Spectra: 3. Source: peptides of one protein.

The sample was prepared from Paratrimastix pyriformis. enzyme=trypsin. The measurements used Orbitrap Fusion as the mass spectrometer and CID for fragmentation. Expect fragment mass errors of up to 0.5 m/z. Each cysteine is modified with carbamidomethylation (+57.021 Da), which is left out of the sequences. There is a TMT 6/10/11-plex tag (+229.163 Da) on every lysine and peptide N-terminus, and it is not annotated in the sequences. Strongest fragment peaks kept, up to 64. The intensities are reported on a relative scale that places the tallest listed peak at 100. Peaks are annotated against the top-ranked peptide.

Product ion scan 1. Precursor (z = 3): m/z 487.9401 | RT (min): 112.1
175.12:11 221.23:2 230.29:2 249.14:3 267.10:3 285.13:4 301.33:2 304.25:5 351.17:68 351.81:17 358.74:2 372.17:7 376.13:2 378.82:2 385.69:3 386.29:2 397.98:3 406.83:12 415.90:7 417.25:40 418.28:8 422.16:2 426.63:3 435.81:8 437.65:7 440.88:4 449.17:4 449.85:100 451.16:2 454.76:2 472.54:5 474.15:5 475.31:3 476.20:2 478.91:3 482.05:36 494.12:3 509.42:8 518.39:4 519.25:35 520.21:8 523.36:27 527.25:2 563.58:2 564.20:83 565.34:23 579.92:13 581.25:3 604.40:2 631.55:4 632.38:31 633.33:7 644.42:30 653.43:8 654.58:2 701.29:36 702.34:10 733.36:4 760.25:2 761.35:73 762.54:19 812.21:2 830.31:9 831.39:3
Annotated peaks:
175.12 → y1 +R
417.25 → y3 +LE
564.20 → y4 +F
701.29 → y5 +H
351.17 → y5²⁺
830.31 → y6 +E
581.25 → y9²⁺ +AFL
372.17 → b2 +AA
519.25 → b3 +F
632.38 → b4 +L
761.35 → b5 +E
449.85 → b6²⁺ +H
523.36 → b7²⁺ +F
579.92 → b8²⁺ +L
644.42 → b9²⁺ +E
406.83 → y6-H2O²⁺
482.05 → parent-H2O³⁺
418.28 → y3+i
520.21 → b3+i
565.34 → y4+i
633.33 → b4+i
702.34 → y5+i
762.54 → b5+i
831.39 → y6+i
Putative peptide: AAFLEHFLER
Assignment confidence: very high

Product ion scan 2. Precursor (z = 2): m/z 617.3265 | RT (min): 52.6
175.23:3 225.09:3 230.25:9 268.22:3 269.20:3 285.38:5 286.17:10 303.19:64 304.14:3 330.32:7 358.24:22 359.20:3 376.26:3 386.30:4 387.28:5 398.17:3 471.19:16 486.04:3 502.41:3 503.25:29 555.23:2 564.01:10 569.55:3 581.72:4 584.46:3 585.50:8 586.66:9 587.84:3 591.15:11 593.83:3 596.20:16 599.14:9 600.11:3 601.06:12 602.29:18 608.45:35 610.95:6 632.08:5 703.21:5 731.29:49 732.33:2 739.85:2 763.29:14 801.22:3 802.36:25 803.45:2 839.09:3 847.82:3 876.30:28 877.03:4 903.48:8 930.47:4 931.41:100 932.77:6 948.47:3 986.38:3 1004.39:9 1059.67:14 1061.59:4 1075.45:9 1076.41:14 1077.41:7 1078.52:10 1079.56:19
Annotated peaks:
175.23 → y1 +R
303.19 → y2 +Q
503.25 → y4 +AE
763.29 → y6 +ME
876.30 → y7 +L
358.24 → b1 +Q
471.19 → b2 +L
602.29 → b3 +M
731.29 → b4 +E
802.36 → b5 +A
931.41 → b6 +E
1059.67 → b7 +Q
286.17 → y2-NH3
584.46 → b3-H2O
330.32 → a1
903.48 → a6
608.45 → parent-H2O²⁺
359.20 → b1+i
732.33 → b4+i
803.45 → b5+i
Putative peptide: QLMEAEQR
Assignment confidence: very high

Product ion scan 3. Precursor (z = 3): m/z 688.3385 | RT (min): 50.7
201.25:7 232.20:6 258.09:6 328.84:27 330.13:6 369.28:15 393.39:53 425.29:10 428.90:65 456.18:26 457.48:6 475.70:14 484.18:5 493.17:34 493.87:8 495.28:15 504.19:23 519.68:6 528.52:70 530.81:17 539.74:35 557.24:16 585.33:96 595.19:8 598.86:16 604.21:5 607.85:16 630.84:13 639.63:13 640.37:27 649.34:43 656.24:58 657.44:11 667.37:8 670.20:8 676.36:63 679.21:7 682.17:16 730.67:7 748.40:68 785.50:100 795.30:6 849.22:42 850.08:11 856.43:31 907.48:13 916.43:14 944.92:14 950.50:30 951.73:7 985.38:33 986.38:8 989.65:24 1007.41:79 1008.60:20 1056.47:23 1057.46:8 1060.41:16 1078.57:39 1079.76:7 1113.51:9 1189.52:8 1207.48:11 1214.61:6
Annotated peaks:
232.20 → y2 +GR
369.28 → y3 +H
456.18 → y4 +S
748.40 → y6 +YE
849.22 → y7 +T
425.29 → y7²⁺
950.50 → y8 +T
475.70 → y8²⁺
1007.41 → y9 +G
504.19 → y9²⁺
1078.57 → y10 +A
539.74 → y10²⁺
1207.48 → y11 +E
604.21 → y11²⁺
639.63 → y12²⁺ +A
656.24 → b6
328.84 → b6²⁺
785.50 → b7 +E
393.39 → b7²⁺
856.43 → b8 +A
985.38 → b9 +E
493.17 → b9²⁺
1056.47 → b10 +A
1113.51 → b11 +G
1214.61 → b12 +T
607.85 → b12²⁺
916.43 → b17²⁺
944.92 → b18²⁺ +G
495.28 → y9-H2O²⁺
1060.41 → y10-H2O
530.81 → y10-H2O²⁺
1189.52 → y11-H2O
595.19 → y11-H2O²⁺
630.84 → y12-H2O²⁺
484.18 → b9-H2O²⁺
519.68 → b10-H2O²⁺
598.86 → b12-H2O²⁺
649.34 → b13-H2O²⁺
795.30 → b15-H2O²⁺
907.48 → b17-H2O²⁺
428.90 → b8²⁺ or b3
528.52 → b10²⁺ or b4
557.24 → b11²⁺ or a5
585.33 → y5 or b5
850.08 → y7+i
986.38 → b9+i
1008.60 → y9+i
1057.46 → b10+i
1079.76 → y10+i
Putative peptide: AAGVGAEAEAGTTYESHGR
Assignment confidence: very high

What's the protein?
Regulator of MON1-CCZ1 complex N-terminal domain-containing protein (PAPYR_3464, A0ABQ8UPP9).